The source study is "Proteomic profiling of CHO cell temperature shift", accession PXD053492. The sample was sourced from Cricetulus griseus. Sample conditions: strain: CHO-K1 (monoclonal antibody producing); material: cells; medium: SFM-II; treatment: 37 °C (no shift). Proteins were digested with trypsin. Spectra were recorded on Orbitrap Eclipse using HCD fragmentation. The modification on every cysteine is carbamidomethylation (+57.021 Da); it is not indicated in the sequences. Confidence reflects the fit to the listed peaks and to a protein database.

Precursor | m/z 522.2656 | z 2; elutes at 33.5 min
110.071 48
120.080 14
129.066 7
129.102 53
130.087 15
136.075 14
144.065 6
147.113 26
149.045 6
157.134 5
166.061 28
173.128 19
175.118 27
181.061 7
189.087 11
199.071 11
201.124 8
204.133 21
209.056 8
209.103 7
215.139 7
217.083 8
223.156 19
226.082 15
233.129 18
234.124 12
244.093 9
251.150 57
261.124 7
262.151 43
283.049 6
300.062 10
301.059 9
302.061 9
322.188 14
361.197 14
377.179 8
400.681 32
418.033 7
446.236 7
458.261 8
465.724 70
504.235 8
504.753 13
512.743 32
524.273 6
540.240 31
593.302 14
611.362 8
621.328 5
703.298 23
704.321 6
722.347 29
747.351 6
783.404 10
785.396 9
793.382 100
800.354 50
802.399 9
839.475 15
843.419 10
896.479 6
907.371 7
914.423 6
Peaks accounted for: H immonium 110.071, F immonium 120.080, y1 175.118, a2 223.156, b2 251.150, b3 322.188, y4 446.236, y8++ 465.724, y5 593.302, y6 722.347, y7 793.382
Sequences that fit:
1) LHAEFAAER - almost certain
Theoretical neutral mass: 1042.5196 Da
Backbone bonds with an ion: 6 of 8
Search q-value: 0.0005